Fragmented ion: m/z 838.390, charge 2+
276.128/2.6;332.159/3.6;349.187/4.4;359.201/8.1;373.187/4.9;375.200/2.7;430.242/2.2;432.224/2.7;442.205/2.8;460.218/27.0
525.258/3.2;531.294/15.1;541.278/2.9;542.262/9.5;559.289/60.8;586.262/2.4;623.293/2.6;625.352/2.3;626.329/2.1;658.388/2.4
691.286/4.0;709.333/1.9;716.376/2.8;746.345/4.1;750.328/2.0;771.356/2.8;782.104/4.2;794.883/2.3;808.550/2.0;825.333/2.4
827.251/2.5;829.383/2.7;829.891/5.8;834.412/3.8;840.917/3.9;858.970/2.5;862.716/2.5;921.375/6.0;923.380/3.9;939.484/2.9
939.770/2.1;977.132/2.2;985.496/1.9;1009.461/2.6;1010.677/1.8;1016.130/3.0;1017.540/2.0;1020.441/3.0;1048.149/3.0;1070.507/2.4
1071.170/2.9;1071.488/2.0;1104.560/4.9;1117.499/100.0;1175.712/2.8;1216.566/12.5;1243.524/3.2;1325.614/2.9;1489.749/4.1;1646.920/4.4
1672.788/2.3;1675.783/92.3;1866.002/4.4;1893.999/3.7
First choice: SPFQVPVTEGC(cam)DPSR, confident
Mods: carbamidomethylation on C11
Formula: C71H110N20O25S
Theoretical neutral mass: 1674.7672 Da
Share of listed intensity explained: 76%
Bonds covered: 9 of 14
Observed mass: 1674.765 Da
Fragment ions:
  332.159 b3
  359.201 y3
  373.187 int(PFQ)
  375.200 int(FQV)
  432.224 a4
  442.205 b4-H2O
  460.218 b4
  531.294 a5
  541.278 b5-H2O
  542.262 b5-NH3
  559.289 b5
  691.286 y6
  746.345 y13 2+
  794.883 y14 2+
  829.383 parent-H2O 2+
  829.891 parent-NH3 2+
  921.375 y8
  985.496 b9
  1020.441 y9
  1117.499 y10
  1216.566 y11
  1675.783 parent

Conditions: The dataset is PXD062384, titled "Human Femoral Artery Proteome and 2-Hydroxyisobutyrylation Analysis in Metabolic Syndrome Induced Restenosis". The sample was sourced from Homo sapiens. Cleavage enzyme: trypsin. Spectra were acquired on timsTOF Pro. Fragments with a clear isotope pattern were recalculated as singly charged ions.